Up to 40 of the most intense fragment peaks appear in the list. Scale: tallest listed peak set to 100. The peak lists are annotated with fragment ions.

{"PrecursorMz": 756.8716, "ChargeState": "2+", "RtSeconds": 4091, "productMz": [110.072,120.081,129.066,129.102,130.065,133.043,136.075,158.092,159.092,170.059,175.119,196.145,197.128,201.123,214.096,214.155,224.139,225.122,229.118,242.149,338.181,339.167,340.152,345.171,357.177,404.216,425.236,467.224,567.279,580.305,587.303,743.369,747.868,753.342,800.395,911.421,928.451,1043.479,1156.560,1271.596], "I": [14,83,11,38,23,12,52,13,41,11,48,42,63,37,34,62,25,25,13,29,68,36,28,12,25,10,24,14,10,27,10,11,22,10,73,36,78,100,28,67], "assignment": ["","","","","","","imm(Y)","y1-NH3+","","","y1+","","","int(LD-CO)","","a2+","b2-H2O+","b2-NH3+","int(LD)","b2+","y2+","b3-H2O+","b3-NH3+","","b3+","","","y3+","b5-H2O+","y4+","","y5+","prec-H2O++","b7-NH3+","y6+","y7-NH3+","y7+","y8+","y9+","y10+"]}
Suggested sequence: QLDIDQGYLEYR (confidence 99%)
Formula: C67H101N17O23 | Theoretical neutral mass: 1511.7256 Da | Error: +2.0 ppm | Share of listed intensity explained: 69% | Bonds covered: 10 of 11 | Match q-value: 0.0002 | Source protein: Calx-beta domain-containing protein (DPMN_033043, A0A9D4M330) | Position in protein: 1085-1096 | Observed mass: 1511.729 Da | Residues the ladder does not order: Q1-L2

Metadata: This sample is of Dreissena polymorpha origin. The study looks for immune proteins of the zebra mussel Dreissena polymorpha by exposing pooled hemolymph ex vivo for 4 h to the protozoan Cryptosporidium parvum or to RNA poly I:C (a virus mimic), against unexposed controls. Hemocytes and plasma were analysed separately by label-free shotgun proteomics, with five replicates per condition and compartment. Cleaved with trypsin. Measured on Q Exactive HF.